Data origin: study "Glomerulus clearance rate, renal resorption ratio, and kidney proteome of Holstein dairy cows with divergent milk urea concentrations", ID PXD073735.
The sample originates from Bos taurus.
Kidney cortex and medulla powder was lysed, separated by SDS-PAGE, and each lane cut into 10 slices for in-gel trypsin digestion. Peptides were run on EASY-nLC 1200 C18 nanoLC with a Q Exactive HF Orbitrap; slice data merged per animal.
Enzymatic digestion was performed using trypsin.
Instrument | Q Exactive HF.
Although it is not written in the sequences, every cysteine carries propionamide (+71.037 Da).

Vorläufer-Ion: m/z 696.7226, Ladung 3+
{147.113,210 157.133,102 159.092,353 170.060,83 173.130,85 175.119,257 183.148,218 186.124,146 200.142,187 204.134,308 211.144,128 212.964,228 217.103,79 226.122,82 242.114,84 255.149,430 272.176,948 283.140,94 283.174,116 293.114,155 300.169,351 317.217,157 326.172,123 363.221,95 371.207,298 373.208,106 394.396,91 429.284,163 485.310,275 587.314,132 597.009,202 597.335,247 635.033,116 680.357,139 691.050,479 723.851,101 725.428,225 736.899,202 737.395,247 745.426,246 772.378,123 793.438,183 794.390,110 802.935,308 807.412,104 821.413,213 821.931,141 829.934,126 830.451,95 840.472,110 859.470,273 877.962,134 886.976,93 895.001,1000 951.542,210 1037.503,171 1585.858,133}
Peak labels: 895.001 y16^2; 272.176 a2; 691.050 parent-NH3^3; 159.092 imm W; 300.169 b2; 204.134 y2; 802.935 y14^2; 371.207 b3; 745.426 y13^2; 821.413 b14-NH3^2; 147.113 y1; 951.542 y17^2; 317.217 y3; 186.124 y2-H2O; 877.962 b15-NH3^2; 829.934 b14^2; 326.172 internal PDI; 723.851 b12^2
Leading candidate: WLAIDHENVRPDIVLLGK (confidence 99%)
Formula: C96H154N26O26 | Precursor mass error: -3.2 ppm | Explained intensity: 48% | Bonds covered: 10 of 17 | Source protein: Ornithine aminotransferase, mitochondrial (OAT, Q3ZCF5) | Residues: 275-292 | Protein's organism: Bos taurus | Measured neutral mass: 2087.146 Da | Residues whose order the peaks leave open: H6-D12, I13-V14